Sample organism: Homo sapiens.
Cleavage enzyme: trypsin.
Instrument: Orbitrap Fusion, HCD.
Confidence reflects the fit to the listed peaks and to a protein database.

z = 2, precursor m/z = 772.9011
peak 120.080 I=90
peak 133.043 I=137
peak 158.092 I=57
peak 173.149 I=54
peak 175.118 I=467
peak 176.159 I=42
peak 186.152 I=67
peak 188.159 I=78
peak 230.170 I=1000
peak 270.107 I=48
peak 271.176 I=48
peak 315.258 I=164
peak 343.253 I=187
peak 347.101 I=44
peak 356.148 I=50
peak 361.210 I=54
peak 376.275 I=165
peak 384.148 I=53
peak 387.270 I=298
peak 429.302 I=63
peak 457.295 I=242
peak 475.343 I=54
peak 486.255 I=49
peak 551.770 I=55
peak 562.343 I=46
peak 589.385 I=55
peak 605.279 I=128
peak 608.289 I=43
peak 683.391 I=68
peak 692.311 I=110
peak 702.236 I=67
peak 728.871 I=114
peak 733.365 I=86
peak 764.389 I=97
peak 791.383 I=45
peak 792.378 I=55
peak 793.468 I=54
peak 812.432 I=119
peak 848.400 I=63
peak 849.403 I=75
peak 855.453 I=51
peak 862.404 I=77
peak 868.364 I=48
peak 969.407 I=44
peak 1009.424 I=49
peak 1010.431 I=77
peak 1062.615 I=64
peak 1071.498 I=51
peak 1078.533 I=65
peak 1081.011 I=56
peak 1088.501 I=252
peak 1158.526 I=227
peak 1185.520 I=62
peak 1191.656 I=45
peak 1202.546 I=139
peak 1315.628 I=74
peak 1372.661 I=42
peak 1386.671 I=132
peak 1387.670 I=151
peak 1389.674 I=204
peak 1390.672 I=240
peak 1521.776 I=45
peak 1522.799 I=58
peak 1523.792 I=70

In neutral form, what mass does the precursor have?
It is 1543.788 Da, since (m/z − 1.00728) × 2 gives that value.

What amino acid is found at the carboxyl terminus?
Arginine, i.e. R.

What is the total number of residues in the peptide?
11 amino acid residues.

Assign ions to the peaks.
175.118 y1 | 387.270 y3 | 733.365 y6 | 862.404 y7 | 1088.501 y9 | 1202.546 y10 | 343.253 b1 | 457.295 b2 | 683.391 b4 | 812.432 b5 | 1158.526 b8 | 158.092 y1-NH3 | 271.176 y2-NH3 | 1185.520 y10-NH3 | 315.258 a1 | 429.302 a2 | 764.389 precursor-NH3++ | 347.101 C[Carbamidomethyl]AD internal | 702.236 PEEC[Carbamidomethyl]AD internal | 133.043 imm. C(cam) | 230.170 whole tag

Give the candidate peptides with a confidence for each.
[TMT6plex]-LNPEEC[Carbamidomethyl]ADVLR
P(correct): 99%
Other possibilities: -

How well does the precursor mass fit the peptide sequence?
Error +0.6 ppm vs. calculated m/z 772.9006.

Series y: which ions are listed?
y1, y3, y6, y7, y9 and y10.